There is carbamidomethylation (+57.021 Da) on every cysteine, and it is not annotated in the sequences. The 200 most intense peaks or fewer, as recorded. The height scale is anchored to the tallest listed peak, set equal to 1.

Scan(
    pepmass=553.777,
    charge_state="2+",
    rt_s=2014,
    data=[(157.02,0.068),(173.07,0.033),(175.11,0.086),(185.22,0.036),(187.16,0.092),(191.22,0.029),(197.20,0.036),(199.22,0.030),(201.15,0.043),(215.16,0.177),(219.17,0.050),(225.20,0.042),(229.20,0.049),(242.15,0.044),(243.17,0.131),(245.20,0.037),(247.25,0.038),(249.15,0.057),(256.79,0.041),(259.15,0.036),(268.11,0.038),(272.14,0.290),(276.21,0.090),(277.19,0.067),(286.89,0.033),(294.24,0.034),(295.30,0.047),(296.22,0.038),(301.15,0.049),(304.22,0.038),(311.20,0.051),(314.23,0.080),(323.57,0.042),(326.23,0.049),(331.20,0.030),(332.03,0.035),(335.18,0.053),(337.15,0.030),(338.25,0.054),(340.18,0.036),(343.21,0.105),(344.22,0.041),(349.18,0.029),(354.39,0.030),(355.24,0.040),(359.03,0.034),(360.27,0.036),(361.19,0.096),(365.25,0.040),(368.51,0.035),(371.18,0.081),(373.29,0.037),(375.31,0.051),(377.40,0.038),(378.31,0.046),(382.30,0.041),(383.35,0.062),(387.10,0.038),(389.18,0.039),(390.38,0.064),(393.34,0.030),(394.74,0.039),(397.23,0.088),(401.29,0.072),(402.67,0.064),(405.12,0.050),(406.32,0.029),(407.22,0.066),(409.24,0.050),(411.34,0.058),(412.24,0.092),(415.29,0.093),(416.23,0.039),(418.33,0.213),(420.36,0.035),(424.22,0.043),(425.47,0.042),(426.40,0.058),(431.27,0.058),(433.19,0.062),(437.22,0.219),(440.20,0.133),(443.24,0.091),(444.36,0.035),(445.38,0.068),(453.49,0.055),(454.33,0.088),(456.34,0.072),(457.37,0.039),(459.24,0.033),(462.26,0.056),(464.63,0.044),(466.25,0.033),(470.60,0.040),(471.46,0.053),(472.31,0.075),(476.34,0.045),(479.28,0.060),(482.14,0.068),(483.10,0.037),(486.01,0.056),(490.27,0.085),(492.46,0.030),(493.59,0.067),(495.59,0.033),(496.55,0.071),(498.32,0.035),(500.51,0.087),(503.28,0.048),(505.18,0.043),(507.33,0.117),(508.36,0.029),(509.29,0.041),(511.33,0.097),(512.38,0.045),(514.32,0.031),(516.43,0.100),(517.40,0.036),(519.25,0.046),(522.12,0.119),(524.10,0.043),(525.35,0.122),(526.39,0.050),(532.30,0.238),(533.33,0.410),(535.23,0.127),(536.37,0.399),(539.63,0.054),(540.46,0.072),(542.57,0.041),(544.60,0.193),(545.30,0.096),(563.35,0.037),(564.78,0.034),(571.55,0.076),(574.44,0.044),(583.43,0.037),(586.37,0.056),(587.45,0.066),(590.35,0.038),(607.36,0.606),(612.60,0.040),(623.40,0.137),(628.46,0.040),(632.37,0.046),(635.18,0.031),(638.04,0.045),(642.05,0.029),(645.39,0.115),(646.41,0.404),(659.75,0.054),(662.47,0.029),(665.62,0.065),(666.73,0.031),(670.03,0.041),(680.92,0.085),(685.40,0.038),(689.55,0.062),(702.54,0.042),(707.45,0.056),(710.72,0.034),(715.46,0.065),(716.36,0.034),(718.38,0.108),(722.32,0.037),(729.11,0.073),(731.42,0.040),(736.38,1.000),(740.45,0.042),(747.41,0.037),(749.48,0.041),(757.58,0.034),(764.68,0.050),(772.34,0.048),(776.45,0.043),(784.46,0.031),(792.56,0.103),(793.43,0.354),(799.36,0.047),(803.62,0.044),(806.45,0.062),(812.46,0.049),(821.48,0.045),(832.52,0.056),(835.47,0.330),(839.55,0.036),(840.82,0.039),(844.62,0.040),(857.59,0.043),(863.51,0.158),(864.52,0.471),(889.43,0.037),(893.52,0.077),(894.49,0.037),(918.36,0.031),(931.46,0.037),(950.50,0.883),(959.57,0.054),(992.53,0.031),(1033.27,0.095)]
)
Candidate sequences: {"GVDVEAVFDR": "99%"}
Mods: none | Formula: C48H75N13O17 | Theoretical neutral mass: 1105.5404 Da | Explained intensity: 27% | Bonds covered: 8 of 9 | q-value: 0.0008 | Observed mass: 1105.539 Da | Order taken from the database: F8-D9
Fragment matches:
175.11  y1
272.14  b3
343.21  a4
371.18  b4
418.33  y7 2+
437.22  y3
525.35  y9 2+
536.37  y4
607.36  y5
718.38  y6-H2O
736.38  y6
835.47  y7
950.50  y8

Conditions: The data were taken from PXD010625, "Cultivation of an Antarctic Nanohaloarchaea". Sample details: run type: fraction series; organism: Candidatus Nanohaloarchaeum antarcticus with Halorubrum lacusprofundi (enrichment co-culture); material: cells (whole cell protein extract); extract: SDS-PAGE gel slice, in-gel trypsin digest; fraction: gel slice 95-175 kDa. The digestion used trypsin. The instrument in this experiment was Orbitrap Fusion Lumos. Fragment m/z values are accurate only to about 0.5.